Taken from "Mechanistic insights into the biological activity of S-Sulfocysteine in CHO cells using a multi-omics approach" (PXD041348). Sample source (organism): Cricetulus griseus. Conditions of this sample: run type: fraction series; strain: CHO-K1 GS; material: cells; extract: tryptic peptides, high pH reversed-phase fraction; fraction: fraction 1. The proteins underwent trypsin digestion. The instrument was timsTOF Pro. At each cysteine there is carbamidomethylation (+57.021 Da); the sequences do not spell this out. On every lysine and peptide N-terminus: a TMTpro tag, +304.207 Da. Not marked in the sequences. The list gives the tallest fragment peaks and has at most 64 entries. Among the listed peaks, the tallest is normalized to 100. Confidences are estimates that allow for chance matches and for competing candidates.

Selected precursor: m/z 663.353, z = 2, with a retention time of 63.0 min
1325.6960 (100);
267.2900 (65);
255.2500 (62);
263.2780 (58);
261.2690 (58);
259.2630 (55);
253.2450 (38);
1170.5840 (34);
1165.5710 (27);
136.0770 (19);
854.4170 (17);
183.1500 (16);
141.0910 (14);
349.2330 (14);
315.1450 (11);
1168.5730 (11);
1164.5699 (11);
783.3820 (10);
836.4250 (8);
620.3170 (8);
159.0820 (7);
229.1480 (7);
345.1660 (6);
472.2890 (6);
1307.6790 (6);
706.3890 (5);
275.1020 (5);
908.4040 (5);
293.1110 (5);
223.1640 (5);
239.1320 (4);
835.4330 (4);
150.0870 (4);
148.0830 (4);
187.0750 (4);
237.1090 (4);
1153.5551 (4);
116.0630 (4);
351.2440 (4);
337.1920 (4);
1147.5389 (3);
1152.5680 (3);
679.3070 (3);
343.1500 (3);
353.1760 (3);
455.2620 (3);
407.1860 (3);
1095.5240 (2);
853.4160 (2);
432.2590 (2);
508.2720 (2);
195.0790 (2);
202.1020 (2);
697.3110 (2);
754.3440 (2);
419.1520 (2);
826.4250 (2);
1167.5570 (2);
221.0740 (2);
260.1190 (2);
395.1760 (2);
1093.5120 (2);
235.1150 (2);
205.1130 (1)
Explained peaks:
y4 472.2890
y6 +YA 706.3890
y7 +E 835.4330
b3 +GEE 620.3170
b4 +Y 783.3820
b5 +A 854.4170
y4-NH3 455.2620
b5-H2O 836.4250
a5 826.4250
precursor 1325.6960
Y immonium 136.0770
Proposed peptides: {"GEEYAPISR": "good, 90%"}
Modified residues: only the fixed ones; Calculated mass: 1324.6948 Da; Explained intensity: 23%; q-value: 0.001; Neutral mass: 1324.691 Da; Residues the ladder does not order: G1-E2, P6-R9